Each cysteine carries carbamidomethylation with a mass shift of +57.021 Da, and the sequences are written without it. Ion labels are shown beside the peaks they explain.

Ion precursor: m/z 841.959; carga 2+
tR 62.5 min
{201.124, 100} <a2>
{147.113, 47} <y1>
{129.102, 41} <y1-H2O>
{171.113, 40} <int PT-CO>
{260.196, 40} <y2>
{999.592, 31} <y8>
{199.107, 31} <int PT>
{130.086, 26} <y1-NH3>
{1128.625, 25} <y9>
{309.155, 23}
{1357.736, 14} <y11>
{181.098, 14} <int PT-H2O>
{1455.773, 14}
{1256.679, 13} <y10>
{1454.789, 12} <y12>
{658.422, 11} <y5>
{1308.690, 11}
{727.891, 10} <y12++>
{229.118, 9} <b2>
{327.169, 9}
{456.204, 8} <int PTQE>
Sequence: DLPTQENNIRLELK
Certainty: almost certain, 99%
Modifications: none; Matched intensity: 89%; Stretches of unproven order: D1-L2, N7-I9, R10-E12

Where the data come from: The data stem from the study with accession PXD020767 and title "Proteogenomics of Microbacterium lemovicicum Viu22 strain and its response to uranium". Biological source: Microbacterium sp. LEw-1055. Enzymatic digestion was performed using trypsin. The instrument was Q Exactive HF.